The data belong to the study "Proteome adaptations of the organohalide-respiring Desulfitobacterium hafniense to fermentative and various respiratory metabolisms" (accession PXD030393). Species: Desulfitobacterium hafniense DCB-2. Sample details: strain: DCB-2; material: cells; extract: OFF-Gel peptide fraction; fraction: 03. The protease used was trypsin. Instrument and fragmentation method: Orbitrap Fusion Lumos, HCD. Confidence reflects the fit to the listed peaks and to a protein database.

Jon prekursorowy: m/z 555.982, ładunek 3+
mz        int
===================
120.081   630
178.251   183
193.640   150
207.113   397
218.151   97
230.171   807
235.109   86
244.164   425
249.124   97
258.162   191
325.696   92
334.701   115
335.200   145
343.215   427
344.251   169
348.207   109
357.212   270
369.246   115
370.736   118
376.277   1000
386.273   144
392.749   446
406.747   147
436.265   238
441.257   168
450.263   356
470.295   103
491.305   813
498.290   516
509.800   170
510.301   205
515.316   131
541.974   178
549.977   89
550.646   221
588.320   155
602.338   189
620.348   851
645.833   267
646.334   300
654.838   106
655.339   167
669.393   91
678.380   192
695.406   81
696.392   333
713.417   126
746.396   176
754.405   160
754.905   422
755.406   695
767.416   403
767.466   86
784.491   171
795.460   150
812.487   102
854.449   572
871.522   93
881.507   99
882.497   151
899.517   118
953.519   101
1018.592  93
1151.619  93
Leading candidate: (+229.16)-RQ(+0.98)PTVSFEDK(+229.16) [0.99]
Elemental formula: C68[13C]8H122N16[15N]2O23 | Monoisotopic mass: 1664.9139 Da | Share of listed intensity explained: 64% | Bonds covered: 8 of 9 | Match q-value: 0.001 | From protein: RNA binding S1 domain protein (Dhaf_0142, B8FZC7) | Location: 88-97 | Precursor neutral mass: 1664.924 Da | Stretches of unproven order: P3-T4
Identified fragments: 376.277 y(1) | 491.305 y(2) | 620.348 y(3) | 767.416 y(4) | 854.449 y(5) | 953.519 y(6) | 1151.619 y(8) | 386.273 b(1) | 193.640 b(1)^2 | 515.316 b(2) | 258.162 b(2)^2 | 713.417 b(4) | 357.212 b(4)^2 | 812.487 b(5) | 406.747 b(5)^2 | 899.517 b(6) | 450.263 b(6)^2 | 588.320 b(8)^2 | 645.833 b(9)^2 | 602.338 y(3)-H2O | 498.290 b(2)-NH3 | 695.406 b(4)-H2O | 696.392 b(4)-NH3 | 348.207 b(4)-H2O^2 | 795.460 b(5)-NH3 | 881.507 b(6)-H2O | 882.497 b(6)-NH3 | 441.257 b(6)-H2O^2 | 784.491 a(5) | 871.522 a(6) | 549.977 p-H2O^3 | 207.113 internal SF-CO | 235.109 internal SF | 120.081 immonium F | 230.171 tag ion | 646.334 b(9)^2 M+1